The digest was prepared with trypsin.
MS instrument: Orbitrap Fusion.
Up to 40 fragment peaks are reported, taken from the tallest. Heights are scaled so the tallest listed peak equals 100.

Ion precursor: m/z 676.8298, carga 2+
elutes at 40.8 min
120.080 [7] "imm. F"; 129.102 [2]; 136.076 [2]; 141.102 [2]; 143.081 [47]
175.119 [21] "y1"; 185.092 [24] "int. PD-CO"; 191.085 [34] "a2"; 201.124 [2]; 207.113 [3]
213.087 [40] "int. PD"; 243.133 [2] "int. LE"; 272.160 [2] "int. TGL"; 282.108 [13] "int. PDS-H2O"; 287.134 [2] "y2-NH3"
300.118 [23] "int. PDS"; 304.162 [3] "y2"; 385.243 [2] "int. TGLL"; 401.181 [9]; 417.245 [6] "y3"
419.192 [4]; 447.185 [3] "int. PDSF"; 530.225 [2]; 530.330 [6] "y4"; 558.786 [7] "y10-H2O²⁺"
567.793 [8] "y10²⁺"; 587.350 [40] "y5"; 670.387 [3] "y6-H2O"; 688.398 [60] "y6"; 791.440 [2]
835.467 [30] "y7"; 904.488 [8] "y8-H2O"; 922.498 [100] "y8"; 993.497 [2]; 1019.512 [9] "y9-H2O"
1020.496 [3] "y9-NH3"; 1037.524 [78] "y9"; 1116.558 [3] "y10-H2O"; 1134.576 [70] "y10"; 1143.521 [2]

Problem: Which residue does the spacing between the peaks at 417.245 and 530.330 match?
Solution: The residue matching the gap of 113.085 is leucine or isoleucine (L/I), residue mass 113.084.

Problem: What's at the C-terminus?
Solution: The residue is arginine (R).

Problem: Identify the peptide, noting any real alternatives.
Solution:
1) SMPDSFTGLLER: almost certain, 99%